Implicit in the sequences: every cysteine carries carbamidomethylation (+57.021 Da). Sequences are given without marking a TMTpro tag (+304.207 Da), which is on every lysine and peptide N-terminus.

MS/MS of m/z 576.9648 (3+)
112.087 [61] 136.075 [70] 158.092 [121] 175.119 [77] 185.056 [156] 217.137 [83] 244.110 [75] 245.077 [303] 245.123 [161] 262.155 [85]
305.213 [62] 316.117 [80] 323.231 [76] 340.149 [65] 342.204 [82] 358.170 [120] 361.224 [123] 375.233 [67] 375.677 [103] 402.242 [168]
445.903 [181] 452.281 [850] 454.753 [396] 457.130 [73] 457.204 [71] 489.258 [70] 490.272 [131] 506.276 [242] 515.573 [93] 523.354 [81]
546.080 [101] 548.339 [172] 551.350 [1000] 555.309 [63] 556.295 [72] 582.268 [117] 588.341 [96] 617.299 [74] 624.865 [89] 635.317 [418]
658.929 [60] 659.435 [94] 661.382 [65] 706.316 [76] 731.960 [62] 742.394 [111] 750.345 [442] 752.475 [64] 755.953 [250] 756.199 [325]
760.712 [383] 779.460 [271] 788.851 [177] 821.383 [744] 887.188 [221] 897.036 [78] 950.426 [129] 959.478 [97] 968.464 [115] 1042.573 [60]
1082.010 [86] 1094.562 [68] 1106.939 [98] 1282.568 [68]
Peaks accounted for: 175.119 y1 +R | 262.155 y2 +S | 375.233 y3 +L | 506.276 y4 +M | 635.317 y5 +E | 750.345 y6 +D | 375.677 y6^2 | 821.383 y7 +A | 950.426 y8 +E | 452.281 b1 +F | 551.350 b2 +V | 779.460 b4 +LD | 1094.562 b7 +EAD | 158.092 y1-17 | 245.123 y2-17 | 617.299 y5-18 | 523.354 a2 | 245.077 int DE | 112.087 imm(R-17) | 305.213 cleaved tag
Proposed sequence: FVLDEADEMLSR (almost certain, 99%)
Mods: only the fixed ones; Monoisotopic mass: 1727.8725 Da; Precursor mass error: +0.1 ppm; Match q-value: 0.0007; Neutral mass: 1727.873 Da; Peptide ends: one end was not made by the enzyme; Residues the ladder does not order: L3-D4

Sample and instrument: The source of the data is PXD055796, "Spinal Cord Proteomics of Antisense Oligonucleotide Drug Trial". Sample origin: Homo sapiens. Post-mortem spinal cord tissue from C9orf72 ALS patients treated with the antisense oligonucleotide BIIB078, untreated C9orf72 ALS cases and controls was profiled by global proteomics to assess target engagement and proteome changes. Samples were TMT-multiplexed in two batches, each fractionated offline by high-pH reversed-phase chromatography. Experimental condition: run type: fraction series; material: spinal cord tissue; extract: high-pH reversed-phase peptide fraction; fraction: 60. The digestion used trypsin. The peptide ions were fragmented by HCD; the mass spectrometer was Orbitrap Astral.